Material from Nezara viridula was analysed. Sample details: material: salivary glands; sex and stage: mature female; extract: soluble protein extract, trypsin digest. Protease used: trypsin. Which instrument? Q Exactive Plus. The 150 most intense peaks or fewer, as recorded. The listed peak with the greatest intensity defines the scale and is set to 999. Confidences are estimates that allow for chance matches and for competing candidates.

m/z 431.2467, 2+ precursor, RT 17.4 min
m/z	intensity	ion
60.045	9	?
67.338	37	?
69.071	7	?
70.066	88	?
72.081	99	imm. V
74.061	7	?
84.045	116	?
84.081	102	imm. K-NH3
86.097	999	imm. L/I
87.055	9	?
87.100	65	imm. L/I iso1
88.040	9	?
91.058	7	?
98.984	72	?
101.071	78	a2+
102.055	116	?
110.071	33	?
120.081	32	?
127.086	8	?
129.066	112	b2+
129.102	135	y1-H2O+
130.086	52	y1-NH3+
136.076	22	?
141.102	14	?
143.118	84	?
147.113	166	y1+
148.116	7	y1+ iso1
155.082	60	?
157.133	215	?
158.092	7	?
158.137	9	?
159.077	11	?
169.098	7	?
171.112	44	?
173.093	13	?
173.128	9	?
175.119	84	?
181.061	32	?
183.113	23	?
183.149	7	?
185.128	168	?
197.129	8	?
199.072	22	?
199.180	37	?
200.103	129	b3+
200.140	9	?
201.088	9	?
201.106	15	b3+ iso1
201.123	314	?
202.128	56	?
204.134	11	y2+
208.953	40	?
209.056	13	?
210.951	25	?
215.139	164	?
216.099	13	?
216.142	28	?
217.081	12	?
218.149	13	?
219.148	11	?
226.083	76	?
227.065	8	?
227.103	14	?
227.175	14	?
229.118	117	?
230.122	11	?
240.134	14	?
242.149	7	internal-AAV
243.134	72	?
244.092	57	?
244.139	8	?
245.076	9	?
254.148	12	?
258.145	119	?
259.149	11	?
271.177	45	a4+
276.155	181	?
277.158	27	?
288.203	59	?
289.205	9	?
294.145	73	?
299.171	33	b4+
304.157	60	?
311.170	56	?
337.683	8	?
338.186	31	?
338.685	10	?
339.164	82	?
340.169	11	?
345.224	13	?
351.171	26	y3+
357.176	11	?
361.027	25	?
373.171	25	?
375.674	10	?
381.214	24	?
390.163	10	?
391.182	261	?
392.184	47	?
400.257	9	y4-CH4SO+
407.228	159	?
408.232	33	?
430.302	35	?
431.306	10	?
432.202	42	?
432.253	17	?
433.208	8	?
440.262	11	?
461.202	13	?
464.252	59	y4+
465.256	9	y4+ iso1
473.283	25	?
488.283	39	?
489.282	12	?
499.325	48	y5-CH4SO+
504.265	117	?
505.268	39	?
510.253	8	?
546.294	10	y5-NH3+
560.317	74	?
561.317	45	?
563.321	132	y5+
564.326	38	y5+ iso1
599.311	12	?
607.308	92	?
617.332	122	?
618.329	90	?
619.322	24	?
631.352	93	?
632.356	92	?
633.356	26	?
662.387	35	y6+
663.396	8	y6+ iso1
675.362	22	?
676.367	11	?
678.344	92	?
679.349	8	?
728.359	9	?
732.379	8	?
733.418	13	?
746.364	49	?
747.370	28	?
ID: GAAVVLM(ox)GK
Posterior probability: 99%
Elemental formula: C37H68N10O11S
Intensity explained: 32%
Bonds covered: 7 of 8
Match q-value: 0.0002
Order not shown by the fragments: G1-A2
Probable second peptide in the scan: ALAPEYAK [z=2] - b2+ 185.128, y2+ 218.149, y3+ 381.214, y4+ 510.253, y5+ 607.308, y6+ 678.344